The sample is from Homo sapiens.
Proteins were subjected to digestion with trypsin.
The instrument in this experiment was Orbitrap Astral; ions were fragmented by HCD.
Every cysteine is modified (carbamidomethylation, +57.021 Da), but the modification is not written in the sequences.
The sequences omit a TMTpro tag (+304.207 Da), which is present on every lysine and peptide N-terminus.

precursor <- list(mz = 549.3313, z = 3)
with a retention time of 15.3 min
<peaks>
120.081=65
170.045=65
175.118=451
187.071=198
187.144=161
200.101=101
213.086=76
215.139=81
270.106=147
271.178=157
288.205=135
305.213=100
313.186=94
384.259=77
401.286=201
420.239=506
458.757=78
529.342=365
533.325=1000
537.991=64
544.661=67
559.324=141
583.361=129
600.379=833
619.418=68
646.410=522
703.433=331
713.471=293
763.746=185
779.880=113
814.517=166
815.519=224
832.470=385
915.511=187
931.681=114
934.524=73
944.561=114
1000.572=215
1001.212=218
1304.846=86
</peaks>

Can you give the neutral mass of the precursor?
1644.972 Da = 3 × (m/z − 1.00728).

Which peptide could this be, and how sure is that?
DLLGETLAQLIR [firm]

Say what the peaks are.
y_1 = 175.12; int(GE) = 187.07; int(TL-CO) = 187.14; int(AQ) = 200.10; int(TL) = 215.14; y_2-NH3 = 271.18; y_2 = 288.21; intact tag = 305.21; int(LAQ) = 313.19; y_3-NH3 = 384.26; y_3 = 401.29; b_1 = 420.24; y_4 = 529.34; b_2 = 533.33; y_5-NH3 = 583.36; y_5 = 600.38; b_3 = 646.41; b_4 = 703.43; y_6 = 713.47; y_7 = 814.52; b_5 = 832.47; b_6-H2O = 915.51; y_9 = 1000.57

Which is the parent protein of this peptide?
Glutathione hydrolase 5 proenzyme (GGT5, P36269), residues 351 to 362.